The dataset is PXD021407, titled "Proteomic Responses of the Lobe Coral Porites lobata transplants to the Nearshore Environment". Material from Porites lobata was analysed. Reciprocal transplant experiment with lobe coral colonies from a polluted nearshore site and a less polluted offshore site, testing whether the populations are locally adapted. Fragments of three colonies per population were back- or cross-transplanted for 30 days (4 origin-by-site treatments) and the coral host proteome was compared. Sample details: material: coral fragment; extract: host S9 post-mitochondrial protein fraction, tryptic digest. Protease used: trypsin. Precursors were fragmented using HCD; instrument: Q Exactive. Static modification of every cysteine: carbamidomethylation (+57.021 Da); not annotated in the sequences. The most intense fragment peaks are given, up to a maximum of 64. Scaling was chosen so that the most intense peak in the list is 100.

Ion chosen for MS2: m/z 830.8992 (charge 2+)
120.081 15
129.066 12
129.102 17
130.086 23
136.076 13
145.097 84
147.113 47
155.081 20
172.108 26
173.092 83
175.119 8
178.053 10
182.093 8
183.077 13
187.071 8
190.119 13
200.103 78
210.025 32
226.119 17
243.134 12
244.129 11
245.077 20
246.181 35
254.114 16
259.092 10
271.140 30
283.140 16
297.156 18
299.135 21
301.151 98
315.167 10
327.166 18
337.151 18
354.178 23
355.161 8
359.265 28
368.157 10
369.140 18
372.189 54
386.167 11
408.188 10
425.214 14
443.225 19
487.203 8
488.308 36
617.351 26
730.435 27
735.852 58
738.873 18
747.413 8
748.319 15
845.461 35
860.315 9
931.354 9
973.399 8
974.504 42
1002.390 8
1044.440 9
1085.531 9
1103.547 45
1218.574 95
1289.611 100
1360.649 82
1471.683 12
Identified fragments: {"1289.61": "y_11", "301.15": "b_3", "1218.57": "y_10", "145.10": "a_2", "173.09": "b_2", "1360.65": "y_12", "200.10": "internal-AQ", "735.85": "y_13-18(2+)", "372.19": "b_4", "147.11": "y_1", "1103.55": "y_9", "974.50": "y_8", "488.31": "y_4", "246.18": "y_2", "845.46": "y_7", "271.14": "internal-AQA", "359.27": "y_3", "730.44": "y_6", "172.11": "internal-AQ-28", "617.35": "y_5", "130.09": "y_1-17", "354.18": "b_4-18", "155.08": "b_2-18", "245.08": "internal-DE", "443.23": "b_5", "129.10": "y_1-18", "283.14": "b_3-18", "425.21": "b_5-18", "1471.68": "y_13-17", "243.13": "internal-LE", "386.17": "internal-QAAD", "259.09": "internal-EE", "1085.53": "y_9-18", "1044.44": "b_10", "487.20": "internal-EEDL", "187.07": "internal-AD", "355.16": "b_4-17"}
Ranked matches:
1. TAQAADEEDLEELVK | 99%
PTMs: none
Elemental formula: C69H113N17O30
Matched intensity: 79%
Cleavages seen: 13 of 14
Organism: Porites lobata
Order taken from the database: T1-A2